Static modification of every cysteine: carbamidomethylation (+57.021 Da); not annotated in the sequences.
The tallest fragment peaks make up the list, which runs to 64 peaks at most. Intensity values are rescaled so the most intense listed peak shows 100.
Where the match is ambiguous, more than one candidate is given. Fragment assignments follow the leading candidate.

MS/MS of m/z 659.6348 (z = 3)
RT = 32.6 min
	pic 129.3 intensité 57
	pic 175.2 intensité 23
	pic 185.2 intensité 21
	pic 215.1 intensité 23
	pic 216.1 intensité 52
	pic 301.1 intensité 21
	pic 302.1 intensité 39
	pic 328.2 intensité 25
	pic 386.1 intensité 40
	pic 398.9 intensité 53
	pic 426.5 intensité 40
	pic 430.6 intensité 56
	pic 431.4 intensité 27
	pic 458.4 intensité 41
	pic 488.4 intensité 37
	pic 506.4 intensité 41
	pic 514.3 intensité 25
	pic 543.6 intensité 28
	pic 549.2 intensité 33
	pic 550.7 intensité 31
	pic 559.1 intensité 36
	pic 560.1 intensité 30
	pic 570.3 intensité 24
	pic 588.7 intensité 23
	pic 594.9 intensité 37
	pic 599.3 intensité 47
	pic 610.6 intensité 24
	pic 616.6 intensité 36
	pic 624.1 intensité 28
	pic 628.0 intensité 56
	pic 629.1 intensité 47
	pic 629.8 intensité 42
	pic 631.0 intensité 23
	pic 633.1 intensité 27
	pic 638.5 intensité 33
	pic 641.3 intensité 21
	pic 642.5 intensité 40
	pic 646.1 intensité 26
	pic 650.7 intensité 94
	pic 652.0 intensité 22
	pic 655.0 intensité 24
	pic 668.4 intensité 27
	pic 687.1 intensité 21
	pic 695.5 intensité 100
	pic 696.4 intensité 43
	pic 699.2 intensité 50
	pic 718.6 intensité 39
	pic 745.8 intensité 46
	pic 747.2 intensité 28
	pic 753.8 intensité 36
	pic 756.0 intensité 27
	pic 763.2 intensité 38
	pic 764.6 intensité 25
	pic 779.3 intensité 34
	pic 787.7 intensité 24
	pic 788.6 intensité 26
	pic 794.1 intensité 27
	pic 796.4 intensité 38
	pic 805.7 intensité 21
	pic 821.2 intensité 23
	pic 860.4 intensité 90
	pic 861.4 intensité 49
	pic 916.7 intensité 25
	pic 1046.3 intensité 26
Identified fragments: 175.2 y1; 216.1 b2; 488.4 y4; 559.1 y5 or b11²⁺; 570.3 b6-H2O; 668.4 b7-NH3; 695.5 y13²⁺; 763.2 y7; 787.7 y15²⁺; 860.4 y8; 861.4 y8 iso1
Candidate: SQTSPSPGFNNPGM[Oxidation]AAQNR
Match confidence: high
Mods: oxidation on M14 | Formula: C80H125N27O30S | Neutral mass: 1975.883 Da | Order not shown by the fragments: S1-Q2, T3-S4, P5-S6, P7-N11, G13-A15, A16-N18

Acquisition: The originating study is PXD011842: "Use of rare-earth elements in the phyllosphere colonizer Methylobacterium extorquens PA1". The specimen is from Methylorubrum extorquens PA1. Sample details: strain: PA1; material: bacterial cells; setting: in planta (Arabidopsis thaliana phyllosphere). The peptides result from digestion with trypsin. Which instrument and fragmentation? Orbitrap Fusion and HCD. Fragment tolerance: 0.5 m/z.